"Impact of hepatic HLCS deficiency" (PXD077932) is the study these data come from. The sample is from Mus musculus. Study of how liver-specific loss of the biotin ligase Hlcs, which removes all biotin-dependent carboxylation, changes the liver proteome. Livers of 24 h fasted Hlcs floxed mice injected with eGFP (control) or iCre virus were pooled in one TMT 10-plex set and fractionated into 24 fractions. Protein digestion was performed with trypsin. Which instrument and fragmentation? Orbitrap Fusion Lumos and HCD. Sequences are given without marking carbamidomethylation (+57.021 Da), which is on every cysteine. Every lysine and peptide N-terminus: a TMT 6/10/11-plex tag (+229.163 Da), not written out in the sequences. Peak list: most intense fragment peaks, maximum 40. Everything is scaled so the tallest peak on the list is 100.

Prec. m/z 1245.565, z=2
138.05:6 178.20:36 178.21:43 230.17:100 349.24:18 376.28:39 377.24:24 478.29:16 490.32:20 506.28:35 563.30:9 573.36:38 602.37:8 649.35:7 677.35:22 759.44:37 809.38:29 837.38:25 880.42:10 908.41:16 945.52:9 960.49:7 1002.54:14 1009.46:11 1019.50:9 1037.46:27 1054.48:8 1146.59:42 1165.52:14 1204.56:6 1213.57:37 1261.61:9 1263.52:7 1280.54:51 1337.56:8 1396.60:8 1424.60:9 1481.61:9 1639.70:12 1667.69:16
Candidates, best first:
#1 FEGNCAEQDGSGWWM(ox)NK | 99%
Mods: oxidation on M15
Elemental formula: C102[13C]8H158N26[15N]2O34S2
Theoretical neutral mass: 2489.1146 Da
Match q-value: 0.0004
Protein: Fibrinogen gamma chain (Fgg, Q8VCM7)
Protein positions: 347-363
Protein's organism: Mus musculus
Observed mass: 2489.115 Da
Stretches of unproven order: W14-M15
Marked peaks:
138.05 6 ?
178.20 36 ?
178.21 43 ?
230.17 100 intact tag
349.24 18 a(1)
376.28 39 y(1)
377.24 24 b(1)
478.29 16 a(2)
490.32 20 y(2)
506.28 35 b(2)
563.30 9 b(3)
573.36 38 y(3)-CH4SO
602.37 8 ?
649.35 7 a(4)
677.35 22 b(4)
759.44 37 y(4)-CH4SO
809.38 29 a(5)
837.38 25 b(5)
880.42 10 a(6)
908.41 16 b(6)
945.52 9 y(5)-CH4SO
960.49 7 ?
1002.54 14 y(6)-CH4SO
1009.46 11 a(7)
1019.50 9 ?
1037.46 27 b(7)
1054.48 8 ?
1146.59 42 y(8)-CH4SO
1165.52 14 b(8)
1204.56 6 ?
1213.57 37 prec-CH4SO(2+)
1261.61 9 y(9)-CH4SO
1263.52 7 b(9)-NH3
1280.54 51 b(9)
1337.56 8 b(10)
1396.60 8 a(11)
1424.60 9 b(11)
1481.61 9 b(12)
1639.70 12 a(13)
1667.69 16 b(13)